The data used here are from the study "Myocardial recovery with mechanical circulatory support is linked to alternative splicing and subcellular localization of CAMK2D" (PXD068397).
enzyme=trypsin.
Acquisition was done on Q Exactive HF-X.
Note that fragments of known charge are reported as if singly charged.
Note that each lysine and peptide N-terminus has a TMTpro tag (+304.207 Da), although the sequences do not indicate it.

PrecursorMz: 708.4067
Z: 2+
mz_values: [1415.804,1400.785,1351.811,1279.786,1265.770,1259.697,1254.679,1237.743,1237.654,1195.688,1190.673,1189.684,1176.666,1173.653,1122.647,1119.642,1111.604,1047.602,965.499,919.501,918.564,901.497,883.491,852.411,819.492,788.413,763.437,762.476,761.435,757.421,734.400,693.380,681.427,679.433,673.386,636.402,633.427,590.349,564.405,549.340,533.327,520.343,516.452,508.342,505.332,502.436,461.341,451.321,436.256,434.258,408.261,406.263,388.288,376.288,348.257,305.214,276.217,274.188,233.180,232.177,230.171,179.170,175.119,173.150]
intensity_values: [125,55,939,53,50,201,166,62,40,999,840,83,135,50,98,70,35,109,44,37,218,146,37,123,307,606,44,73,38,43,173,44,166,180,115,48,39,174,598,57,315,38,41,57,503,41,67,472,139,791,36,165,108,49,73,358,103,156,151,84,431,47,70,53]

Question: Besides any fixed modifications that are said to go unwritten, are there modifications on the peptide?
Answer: Yes, record oxidation on M4.

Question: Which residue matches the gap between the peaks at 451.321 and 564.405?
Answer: The observed gap, 113.084, agrees with the residue mass of leucine or isoleucine (L/I), 113.084.

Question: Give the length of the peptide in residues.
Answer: Peptide length = 7 residues.

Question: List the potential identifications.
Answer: EVGM[Oxidation]DLK (99%)

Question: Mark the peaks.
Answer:
mz,ion
434.258,b1
788.413,b5-CH4SO
564.405,y2
505.332,a2
451.321,y1
305.214,whole tag
533.327,b2
819.492,y5-CH4SO
918.564,y6-CH4SO
679.433,y3
590.349,b3
406.263,a1
901.497,b6-CH4SO
1415.804,precursor
852.411,b5
673.386,b4-CH4SO
965.499,b6
883.491,y5